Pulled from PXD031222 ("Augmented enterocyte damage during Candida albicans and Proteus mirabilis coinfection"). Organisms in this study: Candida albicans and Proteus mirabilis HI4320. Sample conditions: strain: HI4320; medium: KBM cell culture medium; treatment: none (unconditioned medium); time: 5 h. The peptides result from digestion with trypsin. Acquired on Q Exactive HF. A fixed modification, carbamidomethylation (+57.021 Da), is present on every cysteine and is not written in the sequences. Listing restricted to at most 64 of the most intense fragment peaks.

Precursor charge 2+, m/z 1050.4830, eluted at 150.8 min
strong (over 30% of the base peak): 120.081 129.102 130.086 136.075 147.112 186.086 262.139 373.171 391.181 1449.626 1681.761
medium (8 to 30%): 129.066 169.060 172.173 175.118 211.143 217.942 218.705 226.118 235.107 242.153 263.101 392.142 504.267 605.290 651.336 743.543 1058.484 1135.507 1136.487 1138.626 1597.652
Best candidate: GQEPLDRFDFEDFIEDK
Chance of being right: 90%
Other candidates: none
Modifications: none | Chemical formula: C94H134N22O33 | Bond coverage: 7 of 16 | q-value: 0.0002 | From protein: Probable ATP-binding component of cysteine desulfurase (Putative ATP-dependent transporter) (sufC, B4EX49) | Residues: 111-127 | Species: Proteus mirabilis | Neutral mass: 2098.951 Da | Order not fixed by the main ion series: G1-Q2, E3-D9, F10-D12
Peak labels:
120.08	F immonium
262.14	y2
129.10	y1-H2O
147.11	y1
373.17	y3-H2O
186.09	b2
130.09	y1-NH3
391.18	y3
1449.63	b12
651.34	y5
1058.48	b9
169.06	b2-NH3
504.27	y4
235.11	int. FD-CO
392.14	int. DFE
211.14	int. PL
263.10	int. FD